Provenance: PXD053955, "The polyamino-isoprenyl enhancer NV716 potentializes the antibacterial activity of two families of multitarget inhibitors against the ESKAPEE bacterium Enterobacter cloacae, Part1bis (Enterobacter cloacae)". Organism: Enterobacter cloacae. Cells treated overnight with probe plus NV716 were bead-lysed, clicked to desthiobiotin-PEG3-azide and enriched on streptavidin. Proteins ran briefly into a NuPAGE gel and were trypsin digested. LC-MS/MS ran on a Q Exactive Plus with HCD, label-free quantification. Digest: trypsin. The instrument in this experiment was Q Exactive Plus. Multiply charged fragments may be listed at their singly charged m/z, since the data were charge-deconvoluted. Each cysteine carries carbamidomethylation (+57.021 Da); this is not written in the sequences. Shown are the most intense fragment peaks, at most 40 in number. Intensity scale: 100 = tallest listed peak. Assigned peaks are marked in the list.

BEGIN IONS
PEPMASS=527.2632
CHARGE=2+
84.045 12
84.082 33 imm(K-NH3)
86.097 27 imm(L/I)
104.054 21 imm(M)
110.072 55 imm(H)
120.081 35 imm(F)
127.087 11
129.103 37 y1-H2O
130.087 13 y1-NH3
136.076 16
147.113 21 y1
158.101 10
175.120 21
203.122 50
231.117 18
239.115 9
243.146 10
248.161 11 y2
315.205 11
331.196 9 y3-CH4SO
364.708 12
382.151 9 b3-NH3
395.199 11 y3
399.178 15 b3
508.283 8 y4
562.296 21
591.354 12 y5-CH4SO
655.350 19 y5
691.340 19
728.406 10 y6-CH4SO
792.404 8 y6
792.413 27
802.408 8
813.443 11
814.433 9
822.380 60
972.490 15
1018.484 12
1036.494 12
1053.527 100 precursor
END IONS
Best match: FNHFIM(ox)TK
Assignment confidence: very strong, 99%
Next best: none close
Modified residues: oxidation on M6
Elemental formula: C49H72N12O12S
Precursor mass error: +0.5 ppm
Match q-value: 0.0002
Source protein: Phosphoribosylaminoimidazole-succinocarboxamide synthase (purC, A0ABD0BS70)
Organism: Enterobacter cloacae
Measured neutral mass: 1052.512 Da
Order not shown by the fragments: F1-N2